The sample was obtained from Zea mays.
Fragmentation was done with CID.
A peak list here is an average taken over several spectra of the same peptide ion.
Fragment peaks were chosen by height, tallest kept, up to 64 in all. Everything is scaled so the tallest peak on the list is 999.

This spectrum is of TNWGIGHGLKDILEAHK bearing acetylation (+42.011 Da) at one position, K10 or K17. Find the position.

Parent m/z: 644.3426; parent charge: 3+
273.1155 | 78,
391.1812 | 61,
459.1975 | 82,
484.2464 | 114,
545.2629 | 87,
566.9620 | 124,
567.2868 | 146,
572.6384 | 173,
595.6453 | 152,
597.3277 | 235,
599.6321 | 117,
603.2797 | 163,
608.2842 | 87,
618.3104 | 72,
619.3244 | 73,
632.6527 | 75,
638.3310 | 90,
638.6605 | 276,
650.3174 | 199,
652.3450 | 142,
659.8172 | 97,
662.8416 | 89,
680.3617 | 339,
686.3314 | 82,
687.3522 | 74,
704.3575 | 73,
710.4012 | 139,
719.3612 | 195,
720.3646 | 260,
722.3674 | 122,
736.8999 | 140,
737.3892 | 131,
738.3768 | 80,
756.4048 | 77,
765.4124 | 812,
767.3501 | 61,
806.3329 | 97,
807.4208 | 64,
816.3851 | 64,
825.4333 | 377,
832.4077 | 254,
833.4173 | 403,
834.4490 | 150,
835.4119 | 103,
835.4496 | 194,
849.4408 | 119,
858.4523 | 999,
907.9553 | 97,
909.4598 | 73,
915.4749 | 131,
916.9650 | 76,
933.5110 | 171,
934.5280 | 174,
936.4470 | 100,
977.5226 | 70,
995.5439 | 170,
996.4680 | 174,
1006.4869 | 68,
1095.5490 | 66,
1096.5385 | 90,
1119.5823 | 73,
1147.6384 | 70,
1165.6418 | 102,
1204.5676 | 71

The modification lies on K10, hence TNWGIGHGLK[Acetyl]DILEAHK. The ion evidence from y5 at 597.3277, y6 at 710.4012 and y7 at 825.4333 matches a modified K10 and not a modification on K17.

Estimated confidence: secure
Peak assignments:
  858.45 y15²⁺
  765.41 y14²⁺
  825.43 y7
  680.36 y12²⁺
  638.66 prec-NH3³⁺
  597.33 y5
  572.64 y15³⁺
  995.54 y8
  736.90 y13²⁺
  710.40 y6
  915.47 y16²⁺
  737.39 y13²⁺ iso1
  849.44 y15-H2O²⁺
  484.25 y4
  1165.64 y10
  936.45 b9
  638.33 prec-H2O³⁺
  545.26 b10-NH3²⁺
  459.20 b4
  756.40 y14-H2O²⁺
  1204.57 b11-NH3
  977.52 y8-H2O
  1147.64 y10-H2O
  807.42 y7-H2O